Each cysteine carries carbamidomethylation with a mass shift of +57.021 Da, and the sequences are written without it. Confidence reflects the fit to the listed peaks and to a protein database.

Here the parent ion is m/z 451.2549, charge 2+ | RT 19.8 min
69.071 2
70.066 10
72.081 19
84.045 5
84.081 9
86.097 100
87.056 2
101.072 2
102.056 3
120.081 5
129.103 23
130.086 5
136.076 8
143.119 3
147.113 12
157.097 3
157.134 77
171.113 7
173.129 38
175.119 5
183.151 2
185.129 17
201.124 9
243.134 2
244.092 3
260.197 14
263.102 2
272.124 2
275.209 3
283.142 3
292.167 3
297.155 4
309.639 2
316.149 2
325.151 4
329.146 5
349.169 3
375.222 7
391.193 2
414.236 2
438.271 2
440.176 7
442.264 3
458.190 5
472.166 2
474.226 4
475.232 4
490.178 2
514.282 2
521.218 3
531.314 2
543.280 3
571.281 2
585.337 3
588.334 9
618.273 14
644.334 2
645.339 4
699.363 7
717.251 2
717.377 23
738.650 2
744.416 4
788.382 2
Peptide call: AIEGGVDIK [99%]
Elemental formula: C39H68N10O14
Intensity explained: 64%
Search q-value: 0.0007
Peak annotations: imm V (72.081), imm E-H2O (84.045), imm K-NH3 (84.081), imm L/I (86.097), imm E (102.056), y1-H2O (129.103), y1-NH3 (130.086), y1 (147.113), int GV (157.097), a2 (157.134), b2 (185.129), int IE (243.134), int EGG (244.092), y2 (260.197), int GVD (272.124), int GGVD (329.146), y3 (375.222), y5 (531.314), y6 (588.334), y7-H2O (699.363), y7 (717.377)

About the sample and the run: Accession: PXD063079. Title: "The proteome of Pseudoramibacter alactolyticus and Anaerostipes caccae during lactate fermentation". Species in the dataset: Anaerostipes caccae and Pseudoramibacter alactolyticus. Conditions of this sample: material: cells; time: mid-exponential phase. For digestion, trypsin was used. Instrument: Q Exactive; fragmentation: HCD.